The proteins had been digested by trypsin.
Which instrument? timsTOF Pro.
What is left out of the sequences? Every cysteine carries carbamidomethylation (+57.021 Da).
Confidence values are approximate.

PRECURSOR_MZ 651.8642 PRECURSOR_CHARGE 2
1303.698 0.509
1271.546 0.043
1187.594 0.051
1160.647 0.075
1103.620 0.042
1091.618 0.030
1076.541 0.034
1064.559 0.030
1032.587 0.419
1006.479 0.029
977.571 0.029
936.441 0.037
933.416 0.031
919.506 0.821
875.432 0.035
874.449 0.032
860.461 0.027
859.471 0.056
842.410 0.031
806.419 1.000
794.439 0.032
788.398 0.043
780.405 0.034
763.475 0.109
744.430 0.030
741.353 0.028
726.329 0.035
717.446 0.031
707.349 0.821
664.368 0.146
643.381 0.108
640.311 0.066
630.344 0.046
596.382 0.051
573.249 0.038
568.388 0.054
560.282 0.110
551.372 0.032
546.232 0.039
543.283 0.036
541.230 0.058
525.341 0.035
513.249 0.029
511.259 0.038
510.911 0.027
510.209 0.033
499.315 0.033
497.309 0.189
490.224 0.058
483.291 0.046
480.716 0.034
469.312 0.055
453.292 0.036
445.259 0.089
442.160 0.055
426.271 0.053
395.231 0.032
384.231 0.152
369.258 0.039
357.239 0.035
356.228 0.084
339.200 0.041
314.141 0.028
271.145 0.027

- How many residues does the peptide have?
  Length: 13 residues.

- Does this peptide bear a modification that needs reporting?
  No modification to report.

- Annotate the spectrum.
  445.259  y4
560.282  y5 +D
707.349  y6 +F
806.419  y7 +V
919.506  y8 +L
1032.587  y9 +L
1103.620  y10 +A
1160.647  y11 +G
271.145  b4
384.231  b5 +L
497.309  b6 +L
596.382  b7 +V
788.398  y7-H2O
356.228  a5
469.312  a6
568.388  a7

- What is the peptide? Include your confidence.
  AAGALLVFDVGNR [firm]

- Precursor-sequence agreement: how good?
  We calculate m/z 651.8619, so the error is +3.6 ppm.

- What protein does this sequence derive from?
  Ras-related protein Rab-11B (AM587_10007510, W2IAA8), residues 187 to 199; number of other genes with the same peptide: 1.

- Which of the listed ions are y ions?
  y4, y5, y6, y7, y8, y9, y10 and y11.